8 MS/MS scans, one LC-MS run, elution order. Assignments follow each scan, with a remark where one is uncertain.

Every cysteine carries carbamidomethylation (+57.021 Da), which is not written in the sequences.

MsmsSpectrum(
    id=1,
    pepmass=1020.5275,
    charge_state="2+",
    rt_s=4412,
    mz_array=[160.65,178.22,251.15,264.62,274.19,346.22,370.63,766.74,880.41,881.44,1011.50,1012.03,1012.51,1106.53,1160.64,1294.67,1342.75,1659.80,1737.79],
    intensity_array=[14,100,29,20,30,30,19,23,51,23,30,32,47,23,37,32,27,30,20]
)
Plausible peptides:
1) HLLPLTDRVDSFNEEVR - 0.60
2) something unlisted - 0.40
What each peak is: 274.19 y2, 880.41 y7, 251.15 b2, 1160.64 b10, 1659.80 y14-17, 346.22 b3-18, 1012.03 precursor-17^2

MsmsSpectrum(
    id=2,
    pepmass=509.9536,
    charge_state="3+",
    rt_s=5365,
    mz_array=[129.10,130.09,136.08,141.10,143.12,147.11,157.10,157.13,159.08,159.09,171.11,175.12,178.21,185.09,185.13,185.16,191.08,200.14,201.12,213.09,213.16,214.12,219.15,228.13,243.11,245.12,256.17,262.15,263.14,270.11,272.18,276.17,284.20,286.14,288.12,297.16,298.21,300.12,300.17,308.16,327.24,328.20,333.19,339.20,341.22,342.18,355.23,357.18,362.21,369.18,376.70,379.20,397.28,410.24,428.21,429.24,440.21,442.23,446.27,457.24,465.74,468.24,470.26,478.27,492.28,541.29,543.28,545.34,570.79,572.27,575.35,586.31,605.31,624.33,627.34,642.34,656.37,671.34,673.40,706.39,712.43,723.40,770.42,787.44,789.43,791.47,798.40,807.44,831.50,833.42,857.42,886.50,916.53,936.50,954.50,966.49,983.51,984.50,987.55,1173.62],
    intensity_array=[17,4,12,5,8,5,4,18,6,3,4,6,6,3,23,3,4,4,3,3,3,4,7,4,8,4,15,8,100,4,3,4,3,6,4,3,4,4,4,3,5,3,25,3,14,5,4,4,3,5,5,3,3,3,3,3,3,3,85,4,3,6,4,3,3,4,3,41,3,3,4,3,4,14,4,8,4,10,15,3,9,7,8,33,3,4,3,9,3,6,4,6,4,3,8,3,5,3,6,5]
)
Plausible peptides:
1) LAAVDATVNQVLASR - 0.99
Modifications: none | Formula: C65H114N20O22 | Matched intensity: 56% | Cleavages seen: 13 of 14 | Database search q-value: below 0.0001 | Residues the ladder does not order: L1-A2
What each peak is: 175.12 y1, 262.15 y2, 333.19 y3, 446.27 y4, 545.34 y5, 673.40 y6, 787.44 y7, 886.50 y8, 987.55 y9, 1173.62 y11, 185.13 b2, 256.17 b3, 355.23 b4, 470.26 b5, 541.29 b6, 642.34 b7, 983.51 b10, 245.12 y2-17, 429.24 y4-17, 656.37 y6-17, 328.20 y6-18^2, 770.42 y7-17, 624.33 b7-18, 723.40 b8-18, 966.49 b10-17, 157.13 a2, 327.24 a4, 143.12 internal-AV-28, 159.08 internal-AS, 171.11 internal-AV, 185.16 internal-VL-28, 200.14 internal-QV-28, 201.12 internal-TV, 213.16 internal-VL, 214.12 internal-VN, 228.13 internal-QV, 243.11 internal-NQ, 270.11 internal-DAT-18, 286.14 internal-AVD, 288.12 internal-DAT, 341.22 internal-QVL, 342.18 internal-VNQ, 357.18 internal-AAVD

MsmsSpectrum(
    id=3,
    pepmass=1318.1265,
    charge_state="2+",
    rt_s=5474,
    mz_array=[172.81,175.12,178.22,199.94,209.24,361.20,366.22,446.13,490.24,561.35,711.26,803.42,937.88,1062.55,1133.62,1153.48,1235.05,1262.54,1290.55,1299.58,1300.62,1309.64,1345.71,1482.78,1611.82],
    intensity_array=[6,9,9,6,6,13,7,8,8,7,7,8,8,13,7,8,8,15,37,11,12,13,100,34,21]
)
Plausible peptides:
1) SGEVYTCQVEHPSVTSALTVEWR - 0.90
Modifications: only the fixed ones | Formula: C114H175N31O39S | Matched intensity: 71% | Cleavages seen: 7 of 22 | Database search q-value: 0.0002 | Residues the ladder does not order: S1-V9, P12-V14, T15-V20
What each peak is: 175.12 y1, 361.20 y2, 490.24 y3, 1062.55 y9, 1345.71 y12, 1482.78 y13, 1611.82 y14, 1153.48 b10, 1290.55 b11, 1262.54 a11, 1309.64 precursor-17^2

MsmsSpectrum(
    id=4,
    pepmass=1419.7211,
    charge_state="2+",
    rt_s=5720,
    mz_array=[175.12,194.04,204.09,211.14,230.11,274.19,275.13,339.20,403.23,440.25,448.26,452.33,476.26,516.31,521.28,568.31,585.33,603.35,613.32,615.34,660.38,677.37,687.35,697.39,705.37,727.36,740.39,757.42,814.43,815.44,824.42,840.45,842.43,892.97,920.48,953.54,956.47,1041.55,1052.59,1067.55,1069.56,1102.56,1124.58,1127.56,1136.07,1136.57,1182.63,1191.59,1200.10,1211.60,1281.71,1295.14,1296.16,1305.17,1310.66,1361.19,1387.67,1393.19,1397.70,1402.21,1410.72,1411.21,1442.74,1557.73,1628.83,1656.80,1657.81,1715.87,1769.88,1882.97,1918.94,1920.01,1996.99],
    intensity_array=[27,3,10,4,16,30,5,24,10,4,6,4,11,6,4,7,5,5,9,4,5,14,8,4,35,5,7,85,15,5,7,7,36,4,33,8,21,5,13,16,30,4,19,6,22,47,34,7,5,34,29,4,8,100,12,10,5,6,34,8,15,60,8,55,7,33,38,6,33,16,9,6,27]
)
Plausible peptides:
1) TQPLQHHNLLVCSVSGFYPGSIEVR - 0.99
Modifications: only the fixed ones | Formula: C126H196N36O37S | Matched intensity: 86% | Cleavages seen: 21 of 24 | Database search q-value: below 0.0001 | Residues the ladder does not order: T1-Q2, P3-L4, P19-G20
What each peak is: 175.12 y1, 274.19 y2, 403.23 y3, 516.31 y4, 603.35 y5, 757.42 y7, 920.48 y8, 1067.55 y9, 1124.58 y10, 1211.60 y11, 1310.66 y12, 1397.70 y13, 1557.73 y14, 1656.80 y15, 1769.88 y16, 1882.97 y17, 1136.07 y20^2, 1200.10 y21^2, 1305.17 y23^2, 230.11 b2, 440.25 b4, 568.31 b5, 705.37 b6, 842.43 b7, 956.47 b8, 1069.56 b9, 1182.63 b10, 1281.71 b11, 814.43 b14^2, 1918.94 b17, 740.39 y7-17, 1127.56 y20-17^2, 1191.59 y21-17^2, 1296.16 y23-18^2, 687.35 b6-18, 824.42 b7-18, 677.37 a6, 1410.72 precursor-18^2, 1411.21 precursor-17^2, 211.14 internal-PL, 275.13 internal-HH, 339.20 internal-QPL, 476.26 internal-PLQH, 613.32 internal-PLQHH, 727.36 internal-PLQHHN, 1136.57 y20^2 13C, 1657.81 y15 13C

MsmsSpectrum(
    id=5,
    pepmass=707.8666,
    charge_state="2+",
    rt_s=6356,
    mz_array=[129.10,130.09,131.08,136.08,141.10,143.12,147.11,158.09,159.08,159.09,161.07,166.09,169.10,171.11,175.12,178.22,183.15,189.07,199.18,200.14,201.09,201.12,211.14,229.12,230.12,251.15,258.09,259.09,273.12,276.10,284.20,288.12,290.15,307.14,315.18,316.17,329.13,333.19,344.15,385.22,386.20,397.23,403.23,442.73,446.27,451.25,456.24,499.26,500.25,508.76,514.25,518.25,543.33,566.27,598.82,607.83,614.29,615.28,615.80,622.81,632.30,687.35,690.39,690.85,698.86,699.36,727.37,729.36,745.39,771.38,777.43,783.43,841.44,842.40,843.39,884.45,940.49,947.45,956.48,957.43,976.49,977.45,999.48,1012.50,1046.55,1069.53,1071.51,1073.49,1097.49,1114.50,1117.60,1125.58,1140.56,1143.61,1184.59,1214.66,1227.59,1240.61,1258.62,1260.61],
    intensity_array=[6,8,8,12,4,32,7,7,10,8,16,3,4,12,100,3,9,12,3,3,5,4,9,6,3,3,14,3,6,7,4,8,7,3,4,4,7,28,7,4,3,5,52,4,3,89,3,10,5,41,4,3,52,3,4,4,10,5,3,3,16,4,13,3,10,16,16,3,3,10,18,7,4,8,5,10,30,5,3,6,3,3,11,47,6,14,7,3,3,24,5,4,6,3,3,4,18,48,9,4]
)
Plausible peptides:
1) GLLDDLRNDLDR - 0.99
Modifications: none | Formula: C58H99N19O22 | Matched intensity: 57% | Cleavages seen: 9 of 11 | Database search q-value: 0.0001 | Residues the ladder does not order: G1-L2, L6-R7
What each peak is: 175.12 y1, 290.15 y2, 403.23 y3, 518.25 y4, 632.30 y5, 451.25 y7^2, 508.76 y8^2, 566.27 y9^2, 622.81 y10^2, 171.11 b2, 284.20 b3, 514.25 b5, 783.43 b7, 1012.50 b9, 1125.58 b10, 1240.61 b11, 158.09 y1-17, 273.12 y2-17, 385.22 y3-18, 386.20 y3-17, 500.25 y4-18, 614.29 y5-18, 771.38 y6-17, 884.45 y7-17, 442.73 y7-17^2, 999.48 y8-17, 1114.50 y9-17, 1227.59 y10-17, 143.12 a2, 698.86 precursor-18^2, 699.36 precursor-17^2, 201.12 internal-LD-28, 229.12 internal-LD, 344.15 internal-LDD, 499.26 internal-DLRN

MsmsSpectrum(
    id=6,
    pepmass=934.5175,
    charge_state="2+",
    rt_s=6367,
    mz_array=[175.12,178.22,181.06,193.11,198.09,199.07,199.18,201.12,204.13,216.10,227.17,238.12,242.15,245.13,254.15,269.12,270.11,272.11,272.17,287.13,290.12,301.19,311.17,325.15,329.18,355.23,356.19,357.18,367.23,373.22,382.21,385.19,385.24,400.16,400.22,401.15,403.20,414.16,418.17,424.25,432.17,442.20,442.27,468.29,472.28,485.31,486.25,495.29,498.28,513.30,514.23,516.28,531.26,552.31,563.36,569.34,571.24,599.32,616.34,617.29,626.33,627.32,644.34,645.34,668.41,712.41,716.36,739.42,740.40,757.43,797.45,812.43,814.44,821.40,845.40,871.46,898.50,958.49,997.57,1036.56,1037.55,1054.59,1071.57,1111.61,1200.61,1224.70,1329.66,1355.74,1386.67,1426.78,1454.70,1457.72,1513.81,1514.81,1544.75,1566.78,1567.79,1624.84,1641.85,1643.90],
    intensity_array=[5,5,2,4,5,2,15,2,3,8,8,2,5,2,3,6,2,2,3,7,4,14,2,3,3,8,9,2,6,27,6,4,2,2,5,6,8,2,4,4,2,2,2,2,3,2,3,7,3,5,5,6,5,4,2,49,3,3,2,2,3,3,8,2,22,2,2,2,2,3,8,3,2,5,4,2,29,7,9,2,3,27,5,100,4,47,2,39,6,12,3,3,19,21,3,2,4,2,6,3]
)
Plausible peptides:
1) LIQSAMLGGVTEVPVPTR - 0.99
Modifications: none | Formula: C82H142N22O25S | Matched intensity: 78% | Cleavages seen: 15 of 17 | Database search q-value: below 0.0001 | Residues the ladder does not order: P16-T17
What each peak is: 175.12 y1, 373.22 y3, 472.28 y4, 569.34 y5, 668.41 y6, 797.45 y7, 898.50 y8, 997.57 y9, 1054.59 y10, 1111.61 y11, 1224.70 y12, 1355.74 y13, 1426.78 y14, 1513.81 y15, 1641.85 y16, 227.17 b2, 355.23 b3, 442.27 b4, 513.30 b5, 644.34 b6, 757.43 b7, 814.44 b8, 871.46 b9, 1071.57 b11, 1200.61 b12, 356.19 y3-17, 552.31 y5-17, 1036.56 y10-18, 1037.55 y10-17, 1624.84 y16-17, 812.43 y16-18^2, 424.25 b4-18, 495.29 b5-18, 626.33 b6-18, 627.32 b6-17, 739.42 b7-18, 740.40 b7-17, 199.18 a2, 198.09 internal-QS-18, 201.12 internal-VT, 216.10 internal-QS, 242.15 internal-IQ, 245.13 internal-ML, 269.12 internal-QSA-18, 272.11 internal-SAM-18, 287.13 internal-QSA, 290.12 internal-SAM, 329.18 internal-IQS, 400.22 internal-IQSA, 403.20 internal-SAML, 418.17 internal-QSAM, 1514.81 y15 13C

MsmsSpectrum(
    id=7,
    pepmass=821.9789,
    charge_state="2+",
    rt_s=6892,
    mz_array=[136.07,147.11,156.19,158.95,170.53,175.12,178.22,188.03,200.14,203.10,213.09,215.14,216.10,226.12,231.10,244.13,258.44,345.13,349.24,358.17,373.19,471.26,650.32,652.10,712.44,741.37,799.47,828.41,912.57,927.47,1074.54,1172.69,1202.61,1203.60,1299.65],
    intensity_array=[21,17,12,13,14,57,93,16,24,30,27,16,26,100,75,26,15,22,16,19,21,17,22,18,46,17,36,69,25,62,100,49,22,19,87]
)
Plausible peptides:
1) DKNIFLLSPNLLQK - 0.99
Modifications: none | Formula: C76H127N19O21 | Matched intensity: 27% | Cleavages seen: 7 of 13 | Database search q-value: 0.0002 | Residues the ladder does not order: D1-K2, F5-L6, P9-Q13
What each peak is: 147.11 y1, 712.44 y6, 799.47 y7, 912.57 y8, 1172.69 y10, 244.13 b2, 358.17 b3, 471.26 b4, 226.12 b2-18
Probable co-eluting peptide: TELPQFVSYFQQR (2+), giving 175.12 y1, 231.10 b2, 741.37 y5, 828.41 y6, 927.47 y7, 1074.54 y8, 1299.65 y10

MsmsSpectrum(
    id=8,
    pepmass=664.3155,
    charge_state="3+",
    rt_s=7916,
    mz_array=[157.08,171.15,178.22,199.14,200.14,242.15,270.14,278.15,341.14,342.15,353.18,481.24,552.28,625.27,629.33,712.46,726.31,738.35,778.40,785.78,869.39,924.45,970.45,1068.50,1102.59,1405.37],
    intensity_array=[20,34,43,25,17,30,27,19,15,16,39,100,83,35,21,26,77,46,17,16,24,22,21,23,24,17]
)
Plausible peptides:
1) VVPPSPMTDPTMLTDMMK - 0.90
Modifications: none | Formula: C85H143N19O27S4 | Matched intensity: 27% | Cleavages seen: 7 of 17 | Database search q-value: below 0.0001 | Residues the ladder does not order: P3-D9, T14-M16, M17-K18
What each peak is: 278.15 y2, 625.27 y5, 738.35 y6, 869.39 y7, 970.45 y8, 199.14 b2, 924.45 b9, 171.15 a2

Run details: The sample was obtained from Homo sapiens. Experimental condition: material: retinal pigment epithelium, organelle-enriched fraction; clinical group: early AMD (Minnesota Grading System stage 2). The proteins had been digested by trypsin. The instrument was Orbitrap Fusion Lumos.